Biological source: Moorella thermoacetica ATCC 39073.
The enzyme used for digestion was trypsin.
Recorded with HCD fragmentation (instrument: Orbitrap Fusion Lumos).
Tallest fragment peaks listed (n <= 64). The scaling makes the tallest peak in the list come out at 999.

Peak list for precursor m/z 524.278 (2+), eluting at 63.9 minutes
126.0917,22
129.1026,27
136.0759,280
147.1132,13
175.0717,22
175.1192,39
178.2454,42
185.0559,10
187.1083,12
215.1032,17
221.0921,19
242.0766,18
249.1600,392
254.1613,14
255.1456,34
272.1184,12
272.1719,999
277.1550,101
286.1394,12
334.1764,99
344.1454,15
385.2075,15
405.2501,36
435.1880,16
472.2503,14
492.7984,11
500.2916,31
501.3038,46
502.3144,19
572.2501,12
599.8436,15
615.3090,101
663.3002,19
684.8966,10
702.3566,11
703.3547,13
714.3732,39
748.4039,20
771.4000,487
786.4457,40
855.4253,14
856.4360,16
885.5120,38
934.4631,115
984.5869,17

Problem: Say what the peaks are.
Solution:
mz,ion
136.0759,imm. Y
175.1192,y1
187.1083,VD-CO internal
215.1032,VD internal
221.0921,YG internal
249.1600,a2
254.1613,y2-H2O
255.1456,y2-NH3
272.1719,y2
277.1550,b2
334.1764,b3
344.1454,DLD internal
385.2075,GVDL internal
435.1880,YGVD internal
615.3090,y5
714.3732,y6
771.4000,y7
855.4253,b8-H2O
934.4631,y8

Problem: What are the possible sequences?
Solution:
1) LYGVDLDPR (prob. 0.99)

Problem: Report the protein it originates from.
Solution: LL-diaminopimelate aminotransferase (dapL, Q2RK33), residues 84 to 92.

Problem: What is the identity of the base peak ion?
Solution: The ion y2 accounts for m/z 272.1719: the last 2 residues (PR), charge 1+.